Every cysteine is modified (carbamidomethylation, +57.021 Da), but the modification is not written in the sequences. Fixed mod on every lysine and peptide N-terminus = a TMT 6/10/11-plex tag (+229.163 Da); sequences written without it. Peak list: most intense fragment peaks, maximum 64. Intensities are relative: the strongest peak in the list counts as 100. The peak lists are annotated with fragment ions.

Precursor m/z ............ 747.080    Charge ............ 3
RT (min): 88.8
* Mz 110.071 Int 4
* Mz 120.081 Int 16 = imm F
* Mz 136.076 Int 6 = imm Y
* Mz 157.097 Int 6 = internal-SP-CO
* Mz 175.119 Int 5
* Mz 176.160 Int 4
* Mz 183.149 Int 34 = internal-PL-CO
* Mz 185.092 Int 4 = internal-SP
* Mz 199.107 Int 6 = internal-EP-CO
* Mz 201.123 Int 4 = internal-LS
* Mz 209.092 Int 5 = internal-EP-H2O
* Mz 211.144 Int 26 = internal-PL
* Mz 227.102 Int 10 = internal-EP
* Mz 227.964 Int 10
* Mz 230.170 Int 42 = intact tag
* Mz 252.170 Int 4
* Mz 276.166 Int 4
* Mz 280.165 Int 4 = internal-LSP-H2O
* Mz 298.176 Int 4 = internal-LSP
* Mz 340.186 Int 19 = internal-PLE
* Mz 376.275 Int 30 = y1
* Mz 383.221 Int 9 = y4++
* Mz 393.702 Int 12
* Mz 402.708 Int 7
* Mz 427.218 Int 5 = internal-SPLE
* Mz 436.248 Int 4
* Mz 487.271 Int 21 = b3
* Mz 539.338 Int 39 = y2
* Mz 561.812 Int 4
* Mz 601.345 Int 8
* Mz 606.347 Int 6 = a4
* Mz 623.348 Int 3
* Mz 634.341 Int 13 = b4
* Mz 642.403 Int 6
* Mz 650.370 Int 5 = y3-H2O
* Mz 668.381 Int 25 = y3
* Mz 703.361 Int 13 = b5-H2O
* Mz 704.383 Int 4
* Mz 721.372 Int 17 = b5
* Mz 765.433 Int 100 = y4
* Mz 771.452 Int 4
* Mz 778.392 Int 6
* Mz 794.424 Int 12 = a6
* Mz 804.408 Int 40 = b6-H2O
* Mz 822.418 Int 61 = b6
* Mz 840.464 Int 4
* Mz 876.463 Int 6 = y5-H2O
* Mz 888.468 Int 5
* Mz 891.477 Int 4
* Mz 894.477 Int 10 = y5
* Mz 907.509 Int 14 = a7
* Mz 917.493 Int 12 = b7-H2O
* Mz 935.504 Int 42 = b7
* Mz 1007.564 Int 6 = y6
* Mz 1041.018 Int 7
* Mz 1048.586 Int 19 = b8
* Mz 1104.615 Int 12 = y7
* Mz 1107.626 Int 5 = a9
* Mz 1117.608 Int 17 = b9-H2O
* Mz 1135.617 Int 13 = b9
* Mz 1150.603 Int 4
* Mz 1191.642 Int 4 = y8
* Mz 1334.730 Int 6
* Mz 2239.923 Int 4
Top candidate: AGEFSTLLSPLEPEYK (near certain)
Mods: only the fixed ones; Chemical formula: C98[13C]8H165N19[15N]2O31; Cleavages seen: 13 of 15; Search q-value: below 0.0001; Source protein: Exportin-2 (Cse1, Q9XZU1); Residues: 945-960; Species: Drosophila melanogaster; Neutral mass: 2238.218 Da; Residues whose order the peaks leave open: A1-E3

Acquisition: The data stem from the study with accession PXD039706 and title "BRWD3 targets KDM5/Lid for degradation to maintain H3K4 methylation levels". Species: Drosophila melanogaster. Sample conditions: material: embryos; time: 18-24 h after egg laying; extract: anti-HA immunoprecipitation; mixed conditions: BRWD3-HA IP and Oregon-R control IP, 3 replicates each. Peptides were generated by digestion with trypsin. The measurements used Orbitrap Fusion as the mass spectrometer and HCD for fragmentation.